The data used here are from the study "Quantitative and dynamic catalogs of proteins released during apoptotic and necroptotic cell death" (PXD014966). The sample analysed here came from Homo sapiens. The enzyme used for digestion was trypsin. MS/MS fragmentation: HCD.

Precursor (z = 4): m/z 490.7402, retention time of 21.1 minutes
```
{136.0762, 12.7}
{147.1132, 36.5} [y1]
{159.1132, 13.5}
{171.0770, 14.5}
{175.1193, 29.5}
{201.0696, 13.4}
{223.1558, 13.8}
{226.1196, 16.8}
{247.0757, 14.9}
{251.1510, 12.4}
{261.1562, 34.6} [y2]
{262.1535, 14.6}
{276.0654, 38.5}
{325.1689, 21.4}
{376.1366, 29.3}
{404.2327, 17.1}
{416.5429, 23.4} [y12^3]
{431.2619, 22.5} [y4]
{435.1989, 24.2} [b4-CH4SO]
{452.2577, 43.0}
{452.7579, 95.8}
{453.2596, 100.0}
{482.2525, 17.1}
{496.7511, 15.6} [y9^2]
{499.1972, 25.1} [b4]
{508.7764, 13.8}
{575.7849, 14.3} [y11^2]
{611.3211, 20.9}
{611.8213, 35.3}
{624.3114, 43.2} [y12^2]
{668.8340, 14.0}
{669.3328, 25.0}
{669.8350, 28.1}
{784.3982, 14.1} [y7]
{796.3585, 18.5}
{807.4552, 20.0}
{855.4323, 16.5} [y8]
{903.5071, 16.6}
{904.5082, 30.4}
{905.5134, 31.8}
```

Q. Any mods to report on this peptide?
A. Reportable modification: yes; oxidation on M1.

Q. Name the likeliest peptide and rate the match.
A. {"M(+15.99)DVHITPGTHASEHAVNK": "99%"}

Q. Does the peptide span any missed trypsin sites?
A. It has none.

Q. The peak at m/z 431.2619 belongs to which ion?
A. m/z 431.2619 is due to y4, that is, the last 4 residues (AVNK), charge 1+.

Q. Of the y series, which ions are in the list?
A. y1, y2, y4, y7, y8, y9, y11 and y12.

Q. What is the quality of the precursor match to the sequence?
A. Calculated m/z: 490.7390; error: +2.5 ppm.